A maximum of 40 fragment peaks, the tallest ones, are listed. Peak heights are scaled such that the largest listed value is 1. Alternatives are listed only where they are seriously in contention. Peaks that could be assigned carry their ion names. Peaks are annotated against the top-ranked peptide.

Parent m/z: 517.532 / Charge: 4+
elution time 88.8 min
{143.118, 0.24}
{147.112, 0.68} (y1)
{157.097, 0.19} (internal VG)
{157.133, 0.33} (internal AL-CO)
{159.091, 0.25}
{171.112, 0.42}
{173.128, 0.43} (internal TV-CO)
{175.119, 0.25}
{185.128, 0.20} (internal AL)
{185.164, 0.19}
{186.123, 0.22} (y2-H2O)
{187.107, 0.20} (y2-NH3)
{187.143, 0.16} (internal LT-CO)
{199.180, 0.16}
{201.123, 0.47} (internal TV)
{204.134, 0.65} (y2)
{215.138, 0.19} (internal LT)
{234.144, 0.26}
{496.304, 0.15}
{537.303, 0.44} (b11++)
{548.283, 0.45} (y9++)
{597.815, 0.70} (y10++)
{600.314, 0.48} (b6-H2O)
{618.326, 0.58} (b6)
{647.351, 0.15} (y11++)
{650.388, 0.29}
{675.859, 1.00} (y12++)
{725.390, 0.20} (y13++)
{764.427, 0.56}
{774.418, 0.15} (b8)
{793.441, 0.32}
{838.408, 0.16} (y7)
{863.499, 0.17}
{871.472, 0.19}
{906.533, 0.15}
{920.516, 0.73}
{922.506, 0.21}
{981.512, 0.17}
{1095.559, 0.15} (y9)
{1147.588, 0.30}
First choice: KM[Oxidation]GALTVGVVTRPFNFEGK
ID confidence: confident
Lower-ranked matches: none in contention
Formula: C93H151N25O26S
Backbone bonds with an ion: 9 of 18
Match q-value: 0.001
Observed mass: 2066.099 Da

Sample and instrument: Palaeoproteomic analysis of dental calculus from premodern commoners buried in an urban cemetery, used to identify dietary proteins and assess the accessibility of food items. Calculus from each individual was extracted separately, and EDTA and pellet fractions were analysed by LC-MS/MS alongside bone collagen stable isotope analysis. Sample details: organism: Homo sapiens; material: dental calculus (archaeological). Enzyme: trypsin. Tandem mass spectra were obtained on Q Exactive Plus by means of HCD fragmentation.